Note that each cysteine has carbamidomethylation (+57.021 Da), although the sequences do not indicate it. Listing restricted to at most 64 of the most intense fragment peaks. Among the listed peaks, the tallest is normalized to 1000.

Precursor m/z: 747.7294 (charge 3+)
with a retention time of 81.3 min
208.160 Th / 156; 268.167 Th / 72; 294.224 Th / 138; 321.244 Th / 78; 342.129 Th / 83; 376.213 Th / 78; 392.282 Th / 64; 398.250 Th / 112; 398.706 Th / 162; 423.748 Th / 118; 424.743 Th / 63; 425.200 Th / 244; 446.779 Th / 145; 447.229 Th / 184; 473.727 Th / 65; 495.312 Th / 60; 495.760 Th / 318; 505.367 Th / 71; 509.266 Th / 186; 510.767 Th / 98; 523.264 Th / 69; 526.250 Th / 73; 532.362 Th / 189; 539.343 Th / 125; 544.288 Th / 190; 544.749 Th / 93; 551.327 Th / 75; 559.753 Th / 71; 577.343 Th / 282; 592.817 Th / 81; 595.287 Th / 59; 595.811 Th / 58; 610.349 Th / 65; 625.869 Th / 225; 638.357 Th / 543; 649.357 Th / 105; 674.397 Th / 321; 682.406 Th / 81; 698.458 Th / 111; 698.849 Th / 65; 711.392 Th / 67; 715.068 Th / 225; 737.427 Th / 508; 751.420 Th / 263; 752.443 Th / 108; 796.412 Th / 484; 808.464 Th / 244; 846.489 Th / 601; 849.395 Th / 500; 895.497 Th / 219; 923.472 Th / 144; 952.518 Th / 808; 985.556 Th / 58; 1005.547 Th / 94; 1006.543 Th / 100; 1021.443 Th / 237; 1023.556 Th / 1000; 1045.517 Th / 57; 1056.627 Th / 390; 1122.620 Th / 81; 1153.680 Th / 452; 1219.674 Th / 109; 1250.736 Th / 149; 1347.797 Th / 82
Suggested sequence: K(+4.03)GPR(+6.02)T(+79.97)PS(+79.97)PPPPIPEDIALGK(+4.03) - 99%
Modifications: a SILAC label on K1, a heavy SILAC label on R4, phosphorylation on T5, phosphorylation on S7 and a SILAC label on K20
Calculated mass: 2240.1554 Da
Precursor mass error: +4.9 ppm
Share of listed intensity explained: 40%
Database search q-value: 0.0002
From protein: Zinc finger CCCH domain-containing protein 13 (ZC3H13, Q5T200)
Protein positions: 259-278
Taxon: Homo sapiens
Observed mass: 2240.166 Da
Residues the ladder does not order: K1-S7, P11-I12, P13-D15, G19-K20
Peaks accounted for: y(8) = 846.489, b(7)-H3PO4 = 796.412, y(11) = 1153.680, y(10) = 1056.627, y(13) 2+ = 674.397, b(9)-H3PO4 2+ = 495.760, y(11) 2+ = 577.343, y(12) 2+ = 625.869, precursor-H3PO4 3+ = 715.068, b(10)-H3PO4 2+ = 544.288, b(5)-H3PO4 = 532.362, b(7)-H3PO4 2+ = 398.706, y(2) = 208.160, y(12) = 1250.736, y(8) 2+ = 423.748, b(12)-H3PO4 2+ = 649.357, b(9) 2+ = 544.749, int. PED = 342.129, y(13) = 1347.797, b(11)-H3PO4 2+ = 592.817, y(3) = 321.244, int. PEDIA = 526.250, y(5) = 505.367, y(4) = 392.282

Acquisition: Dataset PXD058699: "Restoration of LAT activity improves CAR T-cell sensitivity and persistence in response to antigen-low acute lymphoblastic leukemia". The origin of the sample is Homo sapiens. The peptides result from digestion with trypsin. The spectra come from Q Exactive HF-X, and fragmentation was by HCD.